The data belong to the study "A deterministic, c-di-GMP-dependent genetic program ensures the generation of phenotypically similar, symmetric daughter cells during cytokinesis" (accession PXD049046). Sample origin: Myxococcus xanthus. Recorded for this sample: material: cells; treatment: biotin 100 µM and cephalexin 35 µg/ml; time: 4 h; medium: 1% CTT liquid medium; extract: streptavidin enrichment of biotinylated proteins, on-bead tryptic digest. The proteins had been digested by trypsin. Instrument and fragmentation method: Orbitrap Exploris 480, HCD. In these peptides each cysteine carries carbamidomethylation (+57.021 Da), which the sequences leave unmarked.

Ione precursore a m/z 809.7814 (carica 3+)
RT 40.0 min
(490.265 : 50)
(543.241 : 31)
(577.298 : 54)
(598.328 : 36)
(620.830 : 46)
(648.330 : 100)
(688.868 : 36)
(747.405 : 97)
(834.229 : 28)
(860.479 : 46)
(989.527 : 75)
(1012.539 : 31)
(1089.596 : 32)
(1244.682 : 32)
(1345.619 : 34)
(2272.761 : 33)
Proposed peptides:
* VKVETTLDPTVGVVELVASDISR: fairly high
Calculated mass: 2426.3268 Da
Error: -1.8 ppm
Share of listed intensity explained: 60%
Bond coverage: 7 of 22
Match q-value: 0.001
Protein: histidine kinase (MXAN_4053, Q1D542)
Protein's organism: Myxococcus xanthus
Precursor neutral mass: 2426.322 Da
Residues the ladder does not order: V1-V11, G12-V14, D20-R23
Annotated peaks: 490.265: y4, 577.298: y5, 648.330: y6, 747.405: y7, 860.479: y8, 989.527: y9, 1244.682: y12